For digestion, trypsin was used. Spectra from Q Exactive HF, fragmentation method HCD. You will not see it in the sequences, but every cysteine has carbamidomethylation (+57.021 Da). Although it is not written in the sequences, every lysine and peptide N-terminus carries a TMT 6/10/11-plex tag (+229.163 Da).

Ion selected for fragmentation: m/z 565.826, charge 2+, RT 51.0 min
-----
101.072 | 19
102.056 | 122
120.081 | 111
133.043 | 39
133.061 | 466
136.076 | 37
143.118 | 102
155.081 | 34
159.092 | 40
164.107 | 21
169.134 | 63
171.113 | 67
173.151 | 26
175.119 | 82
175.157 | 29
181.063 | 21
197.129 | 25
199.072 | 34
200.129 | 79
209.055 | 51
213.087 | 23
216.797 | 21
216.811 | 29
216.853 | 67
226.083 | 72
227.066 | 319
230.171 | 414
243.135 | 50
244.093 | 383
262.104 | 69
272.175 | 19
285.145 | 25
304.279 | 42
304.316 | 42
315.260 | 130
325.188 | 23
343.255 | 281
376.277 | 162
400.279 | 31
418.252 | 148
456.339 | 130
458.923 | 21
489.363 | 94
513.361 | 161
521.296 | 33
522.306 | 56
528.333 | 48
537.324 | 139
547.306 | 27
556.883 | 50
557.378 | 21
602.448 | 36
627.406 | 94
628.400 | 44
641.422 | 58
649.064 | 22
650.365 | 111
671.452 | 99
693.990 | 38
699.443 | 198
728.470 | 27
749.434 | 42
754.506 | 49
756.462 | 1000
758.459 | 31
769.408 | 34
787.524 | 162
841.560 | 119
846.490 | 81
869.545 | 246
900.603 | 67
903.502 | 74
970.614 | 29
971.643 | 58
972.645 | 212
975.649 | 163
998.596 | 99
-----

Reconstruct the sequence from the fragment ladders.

Precursor neutral mass is 1129.637 Da (m/z 565.826, charge state 2+).

Take a proton (1.007) as the start and read the b series from the N-terminus:
b1 343.255: +342.248 = L/I with the terminal +229.16
b2 456.339: +113.084 = L/I
b3 513.361: +57.022 = G
b4 699.443: +186.082 = W
b5 756.462: +57.019 = G
b6 869.545: +113.083 = L/I
b7 998.596: +129.051 = E
Beyond the last b ion, up to the whole peptide (MH+, less water): 114.04 = N

ILGWGIEN, calculated mass 1129.633 Da, is the peptide that was matched. The masses do not tell L from I, so that choice is not read from the ladders.

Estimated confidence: confident
Matched peaks: immonium E = 102.056 | y1 = 133.061 | int. LG-CO = 143.118 | immonium W = 159.092 | int. LG = 171.113 | tag ion = 230.171 | int. IE = 243.135 | y2-H2O = 244.093 | y2 = 262.104 | a1 = 315.260 | b1 = 343.255 | b2 = 456.339 | b3 = 513.361 | b4 = 699.443 | a5 = 728.470 | b5 = 756.462 | b6 = 869.545 | b7 = 998.596